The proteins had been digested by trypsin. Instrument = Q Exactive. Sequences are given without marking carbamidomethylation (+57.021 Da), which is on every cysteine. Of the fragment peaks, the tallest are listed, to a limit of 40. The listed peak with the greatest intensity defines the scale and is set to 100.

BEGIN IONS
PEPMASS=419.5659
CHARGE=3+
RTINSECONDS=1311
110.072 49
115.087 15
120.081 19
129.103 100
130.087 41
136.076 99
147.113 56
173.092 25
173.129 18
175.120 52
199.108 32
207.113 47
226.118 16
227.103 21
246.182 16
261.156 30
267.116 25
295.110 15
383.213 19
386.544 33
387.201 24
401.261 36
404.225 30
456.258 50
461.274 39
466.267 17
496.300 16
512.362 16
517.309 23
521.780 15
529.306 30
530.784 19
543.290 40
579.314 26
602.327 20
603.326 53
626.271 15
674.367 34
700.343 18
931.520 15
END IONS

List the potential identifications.
VPEGGDKITVNK (high, 99%)

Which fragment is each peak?
y1-H2O 129.103 | y1 147.113 | y1-NH3 130.087 | y4 461.274 | y11 3+ 386.544 | y2 261.156 | y11 2+ 579.314 | y10 2+ 530.784 | y9 2+ 466.267 | y9 931.520 | y10-H2O 2+ 521.780